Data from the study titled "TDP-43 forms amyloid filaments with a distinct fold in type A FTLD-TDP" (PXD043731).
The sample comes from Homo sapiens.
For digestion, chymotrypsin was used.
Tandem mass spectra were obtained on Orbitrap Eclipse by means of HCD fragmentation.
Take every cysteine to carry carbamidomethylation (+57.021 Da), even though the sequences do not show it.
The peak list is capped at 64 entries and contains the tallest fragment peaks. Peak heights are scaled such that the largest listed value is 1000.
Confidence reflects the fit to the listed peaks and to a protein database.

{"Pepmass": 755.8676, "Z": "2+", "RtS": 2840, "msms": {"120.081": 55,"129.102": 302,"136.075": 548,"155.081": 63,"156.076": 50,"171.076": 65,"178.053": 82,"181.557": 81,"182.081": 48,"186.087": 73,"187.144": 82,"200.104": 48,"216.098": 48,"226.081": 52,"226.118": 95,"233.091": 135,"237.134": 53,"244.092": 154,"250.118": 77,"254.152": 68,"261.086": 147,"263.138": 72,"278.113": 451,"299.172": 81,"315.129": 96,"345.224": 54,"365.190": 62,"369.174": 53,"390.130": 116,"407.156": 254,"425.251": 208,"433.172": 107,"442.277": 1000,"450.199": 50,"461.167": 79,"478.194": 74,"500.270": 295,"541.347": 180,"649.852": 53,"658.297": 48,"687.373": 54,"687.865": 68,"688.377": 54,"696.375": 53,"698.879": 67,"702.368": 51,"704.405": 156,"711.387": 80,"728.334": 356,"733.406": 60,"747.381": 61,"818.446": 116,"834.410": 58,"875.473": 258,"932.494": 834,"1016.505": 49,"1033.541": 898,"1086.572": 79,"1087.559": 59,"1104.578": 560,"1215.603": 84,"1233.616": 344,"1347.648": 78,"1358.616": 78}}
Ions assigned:
- y3 +RAV, 345.224
- y4 +P, 442.277
- y5 +V, 541.347
- y6 +Y, 704.405
- y7 +N, 818.446
- y8 +G, 875.473
- y9 +G, 932.494
- y10 +T, 1033.541
- y11 +A, 1104.578
- y12 +E, 1233.616
- b2 +YN, 278.113
- b3 +E, 407.156
- b4 +A, 478.194
- y4-NH3, 425.251
- y11-H2O, 1086.572
- y11-NH3, 1087.559
- y12-H2O, 1215.603
- b2-NH3, 261.086
- b3-NH3, 390.130
- b4-NH3, 461.167
- a2, 250.118
- a4, 450.199
- int(TGG), 216.098
- int(NE-H2O), 226.081
- int(NE), 244.092
- int(YV), 263.138
- int(NEA), 315.129
- Y immonium, 136.075
Best hit: YNEATGGNYVPRAV
Confidence: confident, 99%
Modified residues: none
Chemical formula: C66H99N19O22
Calculated monoisotopic mass: 1509.7212 Da
Explained intensity: 69%
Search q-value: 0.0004
Protein match: Tubulin beta-4A chain (TUBB4A, P04350)
Protein positions: 51-64
Taxon: Homo sapiens
Order taken from the database: Y1-N2, R12-V14